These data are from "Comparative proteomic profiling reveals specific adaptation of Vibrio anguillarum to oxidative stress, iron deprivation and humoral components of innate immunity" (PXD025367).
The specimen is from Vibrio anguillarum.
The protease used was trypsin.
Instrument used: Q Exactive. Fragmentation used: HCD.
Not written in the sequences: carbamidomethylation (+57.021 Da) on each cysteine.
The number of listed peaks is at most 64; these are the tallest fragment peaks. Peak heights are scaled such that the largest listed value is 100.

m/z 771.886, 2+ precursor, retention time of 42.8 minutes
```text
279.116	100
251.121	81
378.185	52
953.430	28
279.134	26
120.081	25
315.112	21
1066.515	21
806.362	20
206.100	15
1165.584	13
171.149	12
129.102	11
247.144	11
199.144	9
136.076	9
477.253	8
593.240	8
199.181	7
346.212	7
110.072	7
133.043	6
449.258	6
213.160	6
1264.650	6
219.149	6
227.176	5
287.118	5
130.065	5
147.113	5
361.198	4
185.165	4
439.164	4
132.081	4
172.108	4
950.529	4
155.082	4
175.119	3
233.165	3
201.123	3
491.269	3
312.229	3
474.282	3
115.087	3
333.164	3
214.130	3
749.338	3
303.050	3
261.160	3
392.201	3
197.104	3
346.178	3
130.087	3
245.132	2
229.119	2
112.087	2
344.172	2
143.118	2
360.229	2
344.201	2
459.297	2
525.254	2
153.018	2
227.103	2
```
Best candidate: MFVVIFGRPGCPY
Est. probability: 99%
Mods: only the fixed ones
Calculated monoisotopic mass: 1541.7523 Da
Explained intensity: 81%
Cleavages seen: 9 of 12
From protein: GrxA family glutaredoxin (DYL72_13725, A0A191W342)
Organism: Vibrio anguillarum
Peptide ends: one end was not made by the enzyme
Fragment annotation:
```text
279.116	100 b2
251.121	81 a2
378.185	52 b3
953.430	28 y8
279.134	26 y2
120.081	25 immonium F
315.112	21 int. PGC
1066.515	21 y9
806.362	20 y7
206.100	15 ?
1165.584	13 y10
171.149	12 int. VV-CO
129.102	11 ?
247.144	11 int. FV
199.144	9 int. VV
136.076	9 immonium Y
477.253	8 b4
593.240	8 y5
199.181	7 ?
346.212	7 int. FVV
110.072	7 ?
133.043	6 immonium C(cam)
449.258	6 a4
213.160	6 int. VI
1264.650	6 ?
219.149	6 int. FV-CO
227.176	5 ?
287.118	5 ?
130.065	5 ?
147.113	5 ?
361.198	4 int. FGR
185.165	4 int. VI-CO
439.164	4 y3
132.081	4 ?
172.108	4 ?
950.529	4 b8
155.082	4 int. PG
175.119	3 ?
233.165	3 int. IF-CO
201.123	3 ?
491.269	3 ?
312.229	3 int. VVI
474.282	3 int. IFGR
115.087	3 ?
333.164	3 ?
214.130	3 int. GR
749.338	3 y6
303.050	3 ?
261.160	3 int. IF
392.201	3 ?
197.104	3 ?
346.178	3 ?
130.087	3 ?
245.132	2 ?
229.119	2 ?
112.087	2 immonium R-NH3
344.172	2 ?
143.118	2 ?
360.229	2 int. VIF
344.201	2 ?
459.297	2 int. FVVI
525.254	2 ?
153.018	2 ?
227.103	2 ?
```